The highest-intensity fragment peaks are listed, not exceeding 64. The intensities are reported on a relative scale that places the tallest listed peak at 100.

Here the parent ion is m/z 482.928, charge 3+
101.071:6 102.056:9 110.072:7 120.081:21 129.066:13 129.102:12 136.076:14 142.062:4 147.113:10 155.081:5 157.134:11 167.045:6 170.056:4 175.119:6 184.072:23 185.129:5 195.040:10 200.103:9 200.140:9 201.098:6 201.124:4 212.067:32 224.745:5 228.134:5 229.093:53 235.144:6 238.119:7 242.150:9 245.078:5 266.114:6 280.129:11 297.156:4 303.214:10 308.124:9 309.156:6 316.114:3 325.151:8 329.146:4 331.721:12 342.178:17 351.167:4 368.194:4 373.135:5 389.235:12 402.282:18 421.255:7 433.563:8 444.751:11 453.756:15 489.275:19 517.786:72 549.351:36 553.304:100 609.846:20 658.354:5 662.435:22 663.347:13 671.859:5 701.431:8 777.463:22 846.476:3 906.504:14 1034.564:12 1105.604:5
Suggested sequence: NNLAGAEDLFVRK [near certain]
Molecular formula: C63H103N19O20
Bonds covered: 11 of 12
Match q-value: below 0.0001
Protein match: Clathrin heavy chain (Chc, P29742)
Protein positions: 355-367
Taxon: Drosophila melanogaster
Order not fixed by the main ion series: none
Assigned peaks:
* 147.113 = y1
* 303.214 = y2
* 402.282 = y3
* 549.351 = y4
* 662.435 = y5
* 331.721 = y5++
* 777.463 = y6
* 389.235 = y6++
* 906.504 = y7
* 453.756 = y7++
* 489.275 = y8++
* 1034.564 = y9
* 517.786 = y9++
* 1105.604 = y10
* 553.304 = y10++
* 609.846 = y11++
* 229.093 = b2
* 342.178 = b3
* 129.102 = y1-H2O
* 444.751 = y7-H2O++
* 658.354 = y12-NH3++
* 212.067 = b2-NH3
* 325.151 = b3-NH3
* 201.098 = a2
* 101.071 = AG-CO internal
* 129.066 = AG internal
* 157.134 = LA-CO internal
* 185.129 = LA internal
* 200.103 = AGA internal
* 200.140 = NL-CO internal
* 228.134 = NL internal
* 242.150 = LAG internal
* 245.078 = ED internal
* 316.114 = AED internal
* 329.146 = AGAE internal
* 373.135 = GAED internal
* 102.056 = Imm-E
* 120.081 = Imm-F

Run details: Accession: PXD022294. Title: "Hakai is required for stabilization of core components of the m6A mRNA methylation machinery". The sample is from Drosophila melanogaster. The sample: strain: S2R+; material: cells; genotype: control knockdown (lacZ dsRNA). The proteins were cleaved with trypsin. Acquisition details: instrument Q Exactive Plus, fragmentation HCD.